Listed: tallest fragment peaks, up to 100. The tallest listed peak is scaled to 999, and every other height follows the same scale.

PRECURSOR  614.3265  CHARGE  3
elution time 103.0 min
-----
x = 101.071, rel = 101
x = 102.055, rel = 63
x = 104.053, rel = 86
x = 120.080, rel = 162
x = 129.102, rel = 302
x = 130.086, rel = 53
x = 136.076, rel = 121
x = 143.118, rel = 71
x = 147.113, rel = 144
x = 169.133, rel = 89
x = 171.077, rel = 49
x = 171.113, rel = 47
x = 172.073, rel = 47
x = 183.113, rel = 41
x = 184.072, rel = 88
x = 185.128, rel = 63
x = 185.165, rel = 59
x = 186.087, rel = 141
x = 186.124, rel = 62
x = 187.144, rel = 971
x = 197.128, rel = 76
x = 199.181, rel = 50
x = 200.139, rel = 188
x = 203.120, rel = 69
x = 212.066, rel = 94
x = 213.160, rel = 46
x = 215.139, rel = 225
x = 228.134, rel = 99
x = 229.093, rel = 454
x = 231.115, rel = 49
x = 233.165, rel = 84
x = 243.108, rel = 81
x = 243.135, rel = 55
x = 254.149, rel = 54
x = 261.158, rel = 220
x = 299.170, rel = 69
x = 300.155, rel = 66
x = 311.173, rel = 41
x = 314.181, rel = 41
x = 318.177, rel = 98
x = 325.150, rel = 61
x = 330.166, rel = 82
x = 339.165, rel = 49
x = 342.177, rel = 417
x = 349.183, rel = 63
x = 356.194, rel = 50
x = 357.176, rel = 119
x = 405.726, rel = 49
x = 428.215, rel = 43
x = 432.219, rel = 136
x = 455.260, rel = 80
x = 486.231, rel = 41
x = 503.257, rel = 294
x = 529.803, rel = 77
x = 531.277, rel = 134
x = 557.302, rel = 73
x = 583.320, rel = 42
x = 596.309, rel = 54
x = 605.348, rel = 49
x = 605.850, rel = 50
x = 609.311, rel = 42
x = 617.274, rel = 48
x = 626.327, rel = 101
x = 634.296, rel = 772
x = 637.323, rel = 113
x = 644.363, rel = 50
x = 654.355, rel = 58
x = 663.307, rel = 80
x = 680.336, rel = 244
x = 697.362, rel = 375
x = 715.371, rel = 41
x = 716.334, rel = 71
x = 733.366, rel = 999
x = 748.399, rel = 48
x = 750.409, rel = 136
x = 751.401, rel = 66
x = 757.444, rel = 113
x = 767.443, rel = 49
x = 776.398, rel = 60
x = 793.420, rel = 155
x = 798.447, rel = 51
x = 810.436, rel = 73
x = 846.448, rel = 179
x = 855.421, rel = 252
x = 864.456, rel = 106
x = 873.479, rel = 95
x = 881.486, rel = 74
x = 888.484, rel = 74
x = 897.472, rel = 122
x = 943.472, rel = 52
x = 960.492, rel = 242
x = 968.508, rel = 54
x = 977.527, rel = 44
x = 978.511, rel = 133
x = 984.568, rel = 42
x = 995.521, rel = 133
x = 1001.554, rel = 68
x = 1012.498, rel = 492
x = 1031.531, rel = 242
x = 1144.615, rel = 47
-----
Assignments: 147.113 [y1], 261.158 [y2], 318.177 [y3], 432.219 [y4], 503.257 [y5], 634.296 [y6], 733.366 [y7], 846.448 [y8], 960.492 [y9], 1031.531 [y10], 1144.615 [y11], 750.409 [y15^2], 229.093 [b2], 342.177 [b3], 455.260 [b4], 626.327 [b6], 697.362 [b7], 881.486 [b9], 995.521 [b10], 129.102 [y1-18], 130.086 [y1-17], 486.231 [y5-17], 617.274 [y6-17], 716.334 [y7-17], 943.472 [y9-17], 212.066 [b2-17], 325.150 [b3-17], 680.336 [b7-17], 793.420 [b8-17], 864.456 [b9-17], 314.181 [a3], 143.118 [int(LG-28)], 171.113 [int(LG)], 172.073 [int(GN)], 185.128 [int(AL)], 185.165 [int(IV-28)], 186.087 [int(NA)], 200.139 [int(NL-28)], 203.120 [int(VM-28)], 213.160 [int(IV)], 228.134 [int(NL)], 231.115 [int(VM)], 243.108 [int(GNA)], 299.170 [int(NAL)], 356.194 [int(LGNA)], 104.053 [imm M]
Leading candidate: NNLLGNALANIVMANGNK
ID confidence: 99%
Alternative assignments: nothing close
Molecular formula: C77H133N25O25S
Monoisotopic mass: 1839.9625 Da
Mass error: -2.6 ppm
Intensity explained: 58%
Taxon: Bacteroides intestinalis
Observed mass: 1839.958 Da
Further peaks fit a co-eluting peptide: TIDFIEDFVK [z=2] - 215.139 [b2], 330.166 [b3], 637.323 [y5], 897.472 [y7], 1012.498 [y8]

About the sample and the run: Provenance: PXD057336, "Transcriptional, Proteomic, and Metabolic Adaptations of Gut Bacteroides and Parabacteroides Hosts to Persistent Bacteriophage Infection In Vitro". Peptides were generated by digestion with trypsin. Spectra were acquired by HCD fragmentation; the instrument was Orbitrap Exploris 480.